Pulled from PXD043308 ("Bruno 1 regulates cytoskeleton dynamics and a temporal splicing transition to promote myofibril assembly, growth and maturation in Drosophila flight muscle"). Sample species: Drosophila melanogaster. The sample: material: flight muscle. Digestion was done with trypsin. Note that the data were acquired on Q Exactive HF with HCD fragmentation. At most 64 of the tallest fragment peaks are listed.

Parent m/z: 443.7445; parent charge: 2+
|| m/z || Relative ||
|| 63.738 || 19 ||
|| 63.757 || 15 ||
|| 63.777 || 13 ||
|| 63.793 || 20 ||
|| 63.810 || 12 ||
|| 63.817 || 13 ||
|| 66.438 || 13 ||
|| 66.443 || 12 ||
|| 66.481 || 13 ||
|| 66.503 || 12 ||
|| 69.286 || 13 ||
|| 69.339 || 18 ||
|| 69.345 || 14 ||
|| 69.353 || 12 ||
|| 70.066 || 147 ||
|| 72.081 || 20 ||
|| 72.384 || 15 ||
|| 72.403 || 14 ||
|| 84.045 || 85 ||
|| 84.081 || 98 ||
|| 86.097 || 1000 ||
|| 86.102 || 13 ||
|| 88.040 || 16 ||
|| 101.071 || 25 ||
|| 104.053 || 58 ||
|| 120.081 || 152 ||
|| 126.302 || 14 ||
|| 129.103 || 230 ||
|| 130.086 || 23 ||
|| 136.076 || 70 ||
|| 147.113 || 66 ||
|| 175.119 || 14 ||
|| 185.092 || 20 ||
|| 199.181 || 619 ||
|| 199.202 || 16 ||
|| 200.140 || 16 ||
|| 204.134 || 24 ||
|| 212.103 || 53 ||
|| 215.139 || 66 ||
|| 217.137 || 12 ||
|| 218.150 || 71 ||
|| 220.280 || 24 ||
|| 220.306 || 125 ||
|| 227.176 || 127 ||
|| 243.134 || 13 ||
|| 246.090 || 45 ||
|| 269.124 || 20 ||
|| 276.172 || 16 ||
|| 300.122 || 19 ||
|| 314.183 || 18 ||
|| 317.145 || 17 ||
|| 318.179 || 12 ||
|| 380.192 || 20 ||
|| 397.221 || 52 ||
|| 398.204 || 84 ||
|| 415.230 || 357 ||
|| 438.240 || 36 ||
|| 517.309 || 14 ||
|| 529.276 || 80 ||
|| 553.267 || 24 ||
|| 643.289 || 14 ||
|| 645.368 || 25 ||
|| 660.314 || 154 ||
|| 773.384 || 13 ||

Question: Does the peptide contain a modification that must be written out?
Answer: No.

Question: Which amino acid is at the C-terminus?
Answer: K = lysine.

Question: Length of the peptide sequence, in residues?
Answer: 8 residues long.

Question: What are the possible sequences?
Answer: LIMNPNGK
Certainty: 0.99
Runners-up: n/a

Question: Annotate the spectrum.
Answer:
mz,ion
86.097,imm(L/I)
199.181,a_2
415.230,y_4
129.103,y_1-H2O
660.314,y_6
70.066,imm(P)
227.176,b_2
84.081,imm(K-NH3)
398.204,y_4-NH3
529.276,y_5
147.113,y_1
104.053,imm(M)
212.103,int NP
397.221,y_4-H2O
246.090,int MN
204.134,y_2
130.086,y_1-NH3
269.124,int PNG
643.289,y_6-NH3
318.179,y_3

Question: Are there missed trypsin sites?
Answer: No missed sites.

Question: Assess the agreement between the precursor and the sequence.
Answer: Error in ppm: +0.3 (calculated m/z 443.7444).

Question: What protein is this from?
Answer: Uncharacterized protein, isoform L (Dmel\CG1674, H9XVM9), residues 352 to 359; it is shared, with other genes numbering 1.